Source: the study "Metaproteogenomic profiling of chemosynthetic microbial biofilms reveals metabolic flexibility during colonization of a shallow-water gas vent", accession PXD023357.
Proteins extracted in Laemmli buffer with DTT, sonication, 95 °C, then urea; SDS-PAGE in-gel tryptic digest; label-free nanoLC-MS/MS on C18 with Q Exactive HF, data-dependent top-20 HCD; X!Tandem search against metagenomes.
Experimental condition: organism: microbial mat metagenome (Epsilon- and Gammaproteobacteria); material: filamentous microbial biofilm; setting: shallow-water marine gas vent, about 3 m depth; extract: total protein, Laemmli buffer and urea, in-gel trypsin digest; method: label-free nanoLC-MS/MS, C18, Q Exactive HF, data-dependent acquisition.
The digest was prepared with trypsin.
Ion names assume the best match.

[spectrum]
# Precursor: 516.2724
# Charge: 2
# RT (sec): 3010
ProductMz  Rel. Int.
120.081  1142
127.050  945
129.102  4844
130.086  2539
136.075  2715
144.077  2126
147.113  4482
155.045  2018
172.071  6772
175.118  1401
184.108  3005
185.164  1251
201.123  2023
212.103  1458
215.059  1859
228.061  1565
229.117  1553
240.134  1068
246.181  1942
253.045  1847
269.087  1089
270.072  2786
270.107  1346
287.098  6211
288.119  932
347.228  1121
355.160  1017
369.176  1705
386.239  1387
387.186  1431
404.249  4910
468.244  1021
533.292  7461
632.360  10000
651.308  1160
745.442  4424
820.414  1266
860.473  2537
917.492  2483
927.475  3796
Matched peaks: 147.113 -> y(1) +K, 246.181 -> y(2) +V, 347.228 -> y(3) +T, 404.249 -> y(4) +G, 533.292 -> y(5) +E, 632.360 -> y(6) +V, 745.442 -> y(7) +I, 860.473 -> y(8) +D, 917.492 -> y(9) +G, 172.071 -> b(2) +NG, 287.098 -> b(3) +D, 129.102 -> y(1)-H2O, 130.086 -> y(1)-NH3, 386.239 -> y(4)-H2O, 155.045 -> b(2)-NH3, 269.087 -> b(3)-H2O, 270.072 -> b(3)-NH3, 144.077 -> a(2), 201.123 -> int(TV), 229.117 -> int(DI), 270.107 -> int(EGT-H2O), 288.119 -> int(EGT), 387.186 -> int(VEGT)
Possible identities:
* NGDIVEGTVK (confidence 0.99)
Elemental formula: C43H74N12O17
Theoretical neutral mass: 1030.5295 Da
Intensity explained: 73%
Backbone bonds with an ion: 9 of 9